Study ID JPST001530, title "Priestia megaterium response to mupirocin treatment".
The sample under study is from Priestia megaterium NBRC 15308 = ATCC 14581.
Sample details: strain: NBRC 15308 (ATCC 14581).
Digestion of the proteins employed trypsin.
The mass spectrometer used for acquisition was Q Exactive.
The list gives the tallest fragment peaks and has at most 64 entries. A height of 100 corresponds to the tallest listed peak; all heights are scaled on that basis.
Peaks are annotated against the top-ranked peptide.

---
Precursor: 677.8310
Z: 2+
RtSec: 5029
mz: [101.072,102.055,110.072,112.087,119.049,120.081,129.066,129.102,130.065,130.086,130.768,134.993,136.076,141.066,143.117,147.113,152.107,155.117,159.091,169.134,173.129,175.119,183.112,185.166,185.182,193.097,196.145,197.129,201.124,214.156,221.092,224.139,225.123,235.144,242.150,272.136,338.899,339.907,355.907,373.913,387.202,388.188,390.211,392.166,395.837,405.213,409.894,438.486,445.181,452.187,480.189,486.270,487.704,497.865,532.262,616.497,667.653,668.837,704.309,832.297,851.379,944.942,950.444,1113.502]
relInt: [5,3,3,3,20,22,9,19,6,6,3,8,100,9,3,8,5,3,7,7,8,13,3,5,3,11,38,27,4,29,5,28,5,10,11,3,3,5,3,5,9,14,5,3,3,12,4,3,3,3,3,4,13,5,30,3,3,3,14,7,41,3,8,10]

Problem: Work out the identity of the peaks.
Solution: 136.076 imm. Y, 851.379 y(7)+, 532.262 y(4)+, 214.156 a(2)+, 224.139 b(2)-H2O+, 120.081 imm. F, 388.188 b(3)-NH3+, 704.309 y(6)+, 175.119 y(1)+, 405.213 b(3)+, 242.150 b(2)+, 1113.502 y(9)+, 387.202 b(3)-H2O+, 950.444 y(8)+, 159.091 imm. W, 101.072 a(1)+, 225.123 b(2)-NH3+, 486.270 b(4)-H2O+, 112.087 imm. R-NH3

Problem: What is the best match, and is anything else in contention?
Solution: {"QLYVFGDNWGR": 0.99}

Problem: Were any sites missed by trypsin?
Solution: No.

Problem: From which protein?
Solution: Periplasmic binding family protein (BG04_3819, A0A0B6ALQ1), residues 196 to 206.

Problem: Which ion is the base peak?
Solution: The signal at m/z 136.076 corresponds to imm. Y, namely the immonium ion of tyrosine.

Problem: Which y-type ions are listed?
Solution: y1, y4, y6, y7, y8 and y9.